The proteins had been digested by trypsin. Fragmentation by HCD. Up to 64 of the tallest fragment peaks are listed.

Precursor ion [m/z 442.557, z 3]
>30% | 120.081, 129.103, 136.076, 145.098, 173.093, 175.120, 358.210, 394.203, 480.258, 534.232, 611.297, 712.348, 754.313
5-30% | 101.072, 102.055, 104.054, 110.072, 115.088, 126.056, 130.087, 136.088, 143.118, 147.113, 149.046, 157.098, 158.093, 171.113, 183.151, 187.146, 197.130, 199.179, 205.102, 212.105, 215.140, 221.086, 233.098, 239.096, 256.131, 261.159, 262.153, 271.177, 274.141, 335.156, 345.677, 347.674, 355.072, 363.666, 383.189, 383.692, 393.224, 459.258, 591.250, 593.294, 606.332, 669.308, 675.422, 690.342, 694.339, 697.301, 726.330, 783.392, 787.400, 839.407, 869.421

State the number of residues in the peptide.
11 residues.

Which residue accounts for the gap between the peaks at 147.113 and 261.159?
The residue matching the gap of 114.046 is asparagine (N), residue mass 114.043.

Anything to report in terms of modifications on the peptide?
No modification to report.

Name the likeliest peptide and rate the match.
{"FRDDYGITPNK": "99%"}

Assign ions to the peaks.
ion	m/z
immonium Y	136.076
b6	754.313
y3	358.210
y1-H2O	129.103
b4	534.232
immonium F	120.081
y4	459.258
y1	147.113
y2	261.159
y1-NH3	130.087
b5	697.301
Probable co-eluting peptide: TATMSAFR [z=2] - b2 173.093, y1 175.120, b3 274.141, y3 393.224, y4 480.258, y5 611.297, y6 712.348